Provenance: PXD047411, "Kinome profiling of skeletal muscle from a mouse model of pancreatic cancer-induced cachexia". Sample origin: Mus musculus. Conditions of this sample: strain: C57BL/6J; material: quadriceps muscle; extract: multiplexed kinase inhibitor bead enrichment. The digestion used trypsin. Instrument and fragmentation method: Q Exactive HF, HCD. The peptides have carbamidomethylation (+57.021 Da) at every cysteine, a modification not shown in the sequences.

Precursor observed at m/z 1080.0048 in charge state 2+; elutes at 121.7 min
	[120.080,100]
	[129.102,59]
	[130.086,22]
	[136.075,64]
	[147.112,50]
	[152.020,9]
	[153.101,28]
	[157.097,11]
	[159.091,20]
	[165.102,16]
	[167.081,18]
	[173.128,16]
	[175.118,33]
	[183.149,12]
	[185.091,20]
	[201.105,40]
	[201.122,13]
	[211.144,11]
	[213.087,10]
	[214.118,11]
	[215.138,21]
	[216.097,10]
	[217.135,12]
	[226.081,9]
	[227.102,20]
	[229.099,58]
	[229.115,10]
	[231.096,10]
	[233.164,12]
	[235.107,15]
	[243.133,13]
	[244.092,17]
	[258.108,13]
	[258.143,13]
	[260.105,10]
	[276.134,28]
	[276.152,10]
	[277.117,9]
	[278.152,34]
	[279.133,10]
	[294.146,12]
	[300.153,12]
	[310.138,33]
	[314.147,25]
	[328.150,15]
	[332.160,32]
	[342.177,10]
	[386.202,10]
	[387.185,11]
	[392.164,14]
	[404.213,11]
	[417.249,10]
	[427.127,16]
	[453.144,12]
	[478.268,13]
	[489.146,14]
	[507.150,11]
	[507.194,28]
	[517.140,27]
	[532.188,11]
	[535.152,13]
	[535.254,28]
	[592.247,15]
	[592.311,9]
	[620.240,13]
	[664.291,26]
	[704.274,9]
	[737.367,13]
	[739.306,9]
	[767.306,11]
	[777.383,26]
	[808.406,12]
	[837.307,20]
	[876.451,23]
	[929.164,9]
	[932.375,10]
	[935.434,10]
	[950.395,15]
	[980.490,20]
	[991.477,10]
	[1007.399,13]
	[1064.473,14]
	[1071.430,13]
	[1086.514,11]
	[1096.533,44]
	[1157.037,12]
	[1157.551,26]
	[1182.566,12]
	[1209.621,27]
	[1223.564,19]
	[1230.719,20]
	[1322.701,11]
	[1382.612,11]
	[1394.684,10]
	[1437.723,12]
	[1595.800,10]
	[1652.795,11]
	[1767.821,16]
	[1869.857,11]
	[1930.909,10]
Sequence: PMYDGGTDIIGYVLEMQEK (99%)
Chemical formula: C95H147N21O32S2
Monoisotopic mass: 2157.9962 Da
Bonds covered: 15 of 18
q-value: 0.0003
Protein: Titin (Ttn, A2ASS6)
Position in protein: 31154-31172
Organism: Mus musculus
Order not shown by the fragments: P1-M2, G6-T7, G11-Y12
Fragment assignments: 147.112 y1; 276.152 y2; 404.213 y3; 535.254 y4; 664.291 y5; 777.383 y6; 876.451 y7; 1096.533 y9; 1209.621 y10; 1322.701 y11; 1437.723 y12; 1595.800 y14; 1652.795 y15; 1767.821 y16; 1930.909 y17; 229.099 b2; 392.164 b3; 507.194 b4; 837.307 b8; 950.395 b9; 1382.612 b13; 129.102 y1-H2O; 130.086 y1-NH3; 258.143 y2-H2O; 386.202 y3-H2O; 387.185 y3-NH3; 704.274 b7-H2O; 932.375 b9-H2O; 201.105 a2; 216.097 int(GGT); 136.075 Y immonium